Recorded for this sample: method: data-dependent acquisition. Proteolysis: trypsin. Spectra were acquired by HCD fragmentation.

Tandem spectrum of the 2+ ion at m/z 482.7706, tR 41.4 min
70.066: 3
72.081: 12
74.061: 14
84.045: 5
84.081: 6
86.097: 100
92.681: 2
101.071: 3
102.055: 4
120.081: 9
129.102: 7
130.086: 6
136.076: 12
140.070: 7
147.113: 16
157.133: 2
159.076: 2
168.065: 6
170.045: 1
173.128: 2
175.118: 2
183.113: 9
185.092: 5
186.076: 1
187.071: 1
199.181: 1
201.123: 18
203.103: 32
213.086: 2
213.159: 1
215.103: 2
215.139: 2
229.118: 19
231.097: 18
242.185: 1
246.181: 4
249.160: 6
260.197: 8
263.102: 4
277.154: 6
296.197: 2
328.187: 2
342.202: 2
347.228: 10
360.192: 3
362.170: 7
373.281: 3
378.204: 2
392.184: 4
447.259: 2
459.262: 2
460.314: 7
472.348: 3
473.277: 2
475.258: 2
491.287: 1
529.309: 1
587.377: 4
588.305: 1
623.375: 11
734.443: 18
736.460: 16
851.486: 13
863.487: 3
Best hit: TEFDVILK (prob. 0.99)
Elemental formula: C45H73N9O14; Calculated mass: 963.5277 Da; Mass error: -1.1 ppm; Bonds covered: 7 of 7; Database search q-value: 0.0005; Measured neutral mass: 963.527 Da; Order not fixed by the main ion series: none
Explained peaks: 147.113 = y1, 260.197 = y2, 373.281 = y3, 472.348 = y4, 587.377 = y5, 734.443 = y6, 863.487 = y7, 231.097 = b2, 129.102 = y1-H2O, 130.086 = y1-NH3, 242.185 = y2-H2O, 213.086 = b2-H2O, 74.061 = a1, 203.103 = a2, 213.159 = internal VI, 215.103 = internal DV, 263.102 = internal FD, 328.187 = internal DVI, 362.170 = internal FDV, 72.081 = imm. V, 84.045 = imm. E-H2O, 84.081 = imm. K-NH3, 86.097 = imm. L/I, 102.055 = imm. E, 120.081 = imm. F